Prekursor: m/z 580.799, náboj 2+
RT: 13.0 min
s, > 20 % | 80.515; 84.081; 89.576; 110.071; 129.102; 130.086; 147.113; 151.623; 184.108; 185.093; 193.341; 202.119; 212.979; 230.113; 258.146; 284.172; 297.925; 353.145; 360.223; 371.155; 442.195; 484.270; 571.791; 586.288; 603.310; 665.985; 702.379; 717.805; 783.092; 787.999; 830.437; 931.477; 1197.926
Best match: QTTGAVQDNVK, 99%
Elemental formula: C47H81N15O19 | Calculated mass: 1159.5833 Da | Intensity explained: 55% | Species: Bos taurus | Measured neutral mass: 1159.583 Da | Order taken from the database: Q1-T2, G4-A5, Q7-D8, N9-V10
Peak assignments: imm. K-NH3 = 84.08, y1-H2O = 129.10, y1-NH3 = 130.09, y1 = 147.11, a2 = 202.12, b2 = 230.11, y3 = 360.22, b4-NH3 = 371.16, b5-NH3 = 442.20, p-H2O++ = 571.79, y5-NH3 = 586.29, y5 = 603.31, y6 = 702.38, y8 = 830.44, y9 = 931.48

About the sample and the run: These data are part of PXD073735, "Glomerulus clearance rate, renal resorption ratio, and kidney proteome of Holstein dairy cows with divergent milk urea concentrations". Source species: Bos taurus. Sample details: strain: German Holstein; material: kidney cortex and medulla; medium: total mixed ration, 15% crude protein. Digestion was done with trypsin. Spectra were acquired on Q Exactive HF.